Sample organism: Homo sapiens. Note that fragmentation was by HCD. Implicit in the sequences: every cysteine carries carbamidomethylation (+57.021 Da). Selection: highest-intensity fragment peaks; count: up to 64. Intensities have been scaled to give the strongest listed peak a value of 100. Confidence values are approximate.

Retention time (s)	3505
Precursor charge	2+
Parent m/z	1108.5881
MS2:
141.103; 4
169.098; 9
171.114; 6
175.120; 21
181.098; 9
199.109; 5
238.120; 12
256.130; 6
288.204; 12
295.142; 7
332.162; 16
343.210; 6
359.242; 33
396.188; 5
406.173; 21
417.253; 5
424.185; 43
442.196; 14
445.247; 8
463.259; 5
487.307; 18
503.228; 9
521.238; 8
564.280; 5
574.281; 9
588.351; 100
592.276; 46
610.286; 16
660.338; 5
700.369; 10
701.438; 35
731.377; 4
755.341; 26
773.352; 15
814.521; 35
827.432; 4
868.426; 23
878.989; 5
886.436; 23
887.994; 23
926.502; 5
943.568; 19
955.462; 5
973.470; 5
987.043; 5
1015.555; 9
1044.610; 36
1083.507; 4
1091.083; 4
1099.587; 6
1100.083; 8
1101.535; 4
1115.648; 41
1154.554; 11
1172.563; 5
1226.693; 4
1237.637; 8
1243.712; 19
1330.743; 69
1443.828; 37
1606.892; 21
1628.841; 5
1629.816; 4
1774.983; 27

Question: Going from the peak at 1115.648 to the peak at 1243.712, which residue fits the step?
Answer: The gap equals 128.064 and corresponds to glutamine (Q), which has a residue mass of 128.059.

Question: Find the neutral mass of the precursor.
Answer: Evaluating 2 × (m/z − 1.00728) gives 2215.162 Da.

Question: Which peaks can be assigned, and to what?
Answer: y1 +R at 175.120, y2 +L at 288.204, y3 +A at 359.242, y4 +Q at 487.307, y5 +T at 588.351, y6 +I at 701.438, y7 +L at 814.521, y8 +E at 943.568, y9 +T at 1044.610, y10 +A at 1115.648, y11 +Q at 1243.712, y12 +S at 1330.743, y13 +L at 1443.828, y14 +Y at 1606.892, y16 +PA at 1774.983, y16²⁺ at 887.994, y18²⁺ +PT at 987.043, y19²⁺ +G at 1015.555, b5 at 442.196, b7 +PA at 610.286, b8 +Y at 773.352, b9 +L at 886.436, b10 +S at 973.470, b11 +Q at 1101.535, b12 +A at 1172.563, b16 at 1628.841, y11-NH3 at 1226.693, y16-H2O²⁺ at 878.989, b5-H2O at 424.185, b6-H2O at 521.238, b7-H2O at 592.276, b8-H2O at 755.341, b9-H2O at 868.426, b10-H2O at 955.462, b12-H2O at 1154.554, precursor-H2O²⁺ at 1099.587, precursor-NH3²⁺ at 1100.083, internal PA-CO at 141.103, internal PA at 169.098, internal PT-CO at 171.114, internal PT-H2O at 181.098, internal PT at 199.109, internal GPT-H2O at 238.120, internal GPT at 256.130, internal PAY at 332.162, internal PAYL at 445.247, internal PAYLSQ at 660.338

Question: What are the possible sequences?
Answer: EGGPTPAYLSQATELITQALR
Conf.: very strong, 99%

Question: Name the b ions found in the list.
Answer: b5, b7, b8, b9, b10, b11, b12 and b16.

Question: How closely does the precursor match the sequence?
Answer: The m/z calculates to 1108.5815, so the error is +5.9 ppm.

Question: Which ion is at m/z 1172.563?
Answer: The identity of the m/z 1172.563 peak is b12: the first 12 residues (EGGPTPAYLSQA), charge 1+.

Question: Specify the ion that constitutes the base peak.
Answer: The annotation at m/z 588.351 is y5, which stands for the last 5 residues (TQALR), charge 1+.